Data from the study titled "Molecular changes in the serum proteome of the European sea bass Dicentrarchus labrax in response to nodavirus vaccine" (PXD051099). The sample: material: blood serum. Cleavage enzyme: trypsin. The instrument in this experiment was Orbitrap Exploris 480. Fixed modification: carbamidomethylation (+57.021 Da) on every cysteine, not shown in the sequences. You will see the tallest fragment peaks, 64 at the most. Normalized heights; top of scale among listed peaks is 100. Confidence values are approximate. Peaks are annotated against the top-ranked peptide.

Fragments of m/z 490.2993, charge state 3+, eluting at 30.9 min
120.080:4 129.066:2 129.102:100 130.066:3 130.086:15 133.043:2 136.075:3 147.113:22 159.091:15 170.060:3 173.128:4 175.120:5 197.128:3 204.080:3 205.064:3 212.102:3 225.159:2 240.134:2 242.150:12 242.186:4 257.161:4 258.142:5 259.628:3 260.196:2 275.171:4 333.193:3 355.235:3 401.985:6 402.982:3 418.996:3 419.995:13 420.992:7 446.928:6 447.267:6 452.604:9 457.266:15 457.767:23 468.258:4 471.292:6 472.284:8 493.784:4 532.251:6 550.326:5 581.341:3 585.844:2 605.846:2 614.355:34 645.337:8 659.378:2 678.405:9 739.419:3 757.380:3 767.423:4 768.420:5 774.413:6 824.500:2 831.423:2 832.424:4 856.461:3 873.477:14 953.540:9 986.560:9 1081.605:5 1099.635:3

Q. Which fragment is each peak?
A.
* 129.102 = y1-18
* 614.355 = y11^2+
* 147.113 = y1
* 130.086 = y1-17
* 873.477 = y7
* 242.150 = internal GAL
* 678.405 = y12^2+
* 452.604 = y12^3+
* 986.560 = y8
* 774.413 = y6
* 550.326 = y9^2+
* 258.142 = y2-17
* 275.171 = y2
* 493.784 = y8^2+
* 242.186 = b2
* 257.161 = y2-18
* 355.235 = internal GALL
* 1099.635 = y9
* 757.380 = y6-17
* 605.846 = y11-17^2+
* 659.378 = y5
* 585.844 = y10^2+
* 225.159 = b2-17

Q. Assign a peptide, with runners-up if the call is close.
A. LKGALLVDRVEQK [high]